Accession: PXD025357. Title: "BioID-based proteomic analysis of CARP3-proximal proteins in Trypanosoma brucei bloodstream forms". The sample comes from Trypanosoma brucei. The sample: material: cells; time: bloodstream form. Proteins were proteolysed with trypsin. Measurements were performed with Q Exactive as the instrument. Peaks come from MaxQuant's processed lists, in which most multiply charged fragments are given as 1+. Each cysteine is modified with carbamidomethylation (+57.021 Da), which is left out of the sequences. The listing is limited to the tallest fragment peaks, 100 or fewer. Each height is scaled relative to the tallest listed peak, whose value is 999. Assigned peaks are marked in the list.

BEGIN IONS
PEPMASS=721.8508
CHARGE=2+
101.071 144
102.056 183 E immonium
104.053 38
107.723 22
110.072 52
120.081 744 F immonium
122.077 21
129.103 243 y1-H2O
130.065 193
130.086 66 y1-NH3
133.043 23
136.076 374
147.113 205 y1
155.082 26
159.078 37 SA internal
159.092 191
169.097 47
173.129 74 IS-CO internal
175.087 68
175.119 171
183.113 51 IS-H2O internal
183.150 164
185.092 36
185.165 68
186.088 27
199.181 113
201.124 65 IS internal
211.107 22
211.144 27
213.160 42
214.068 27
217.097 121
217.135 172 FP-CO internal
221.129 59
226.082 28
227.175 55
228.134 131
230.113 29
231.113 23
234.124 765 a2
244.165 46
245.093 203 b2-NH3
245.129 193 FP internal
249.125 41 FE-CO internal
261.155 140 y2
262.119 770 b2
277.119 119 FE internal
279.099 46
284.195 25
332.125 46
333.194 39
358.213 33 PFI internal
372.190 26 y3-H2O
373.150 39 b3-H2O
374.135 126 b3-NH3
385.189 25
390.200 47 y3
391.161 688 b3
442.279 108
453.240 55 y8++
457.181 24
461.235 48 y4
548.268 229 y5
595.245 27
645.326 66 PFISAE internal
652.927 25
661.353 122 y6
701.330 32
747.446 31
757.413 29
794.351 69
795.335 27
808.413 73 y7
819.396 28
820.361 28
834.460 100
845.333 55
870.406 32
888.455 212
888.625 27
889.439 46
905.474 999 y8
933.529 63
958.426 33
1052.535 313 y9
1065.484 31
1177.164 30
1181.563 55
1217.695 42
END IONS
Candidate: NFEFPFISAENK
Confidence: near certain
Modified residues: none
Molecular formula: C68H95N15O20
Monoisotopic mass: 1441.6878 Da
Intensity explained: 65%
Backbone bonds with an ion: 10 of 11
Species: Trypanosoma brucei
Observed mass: 1441.687 Da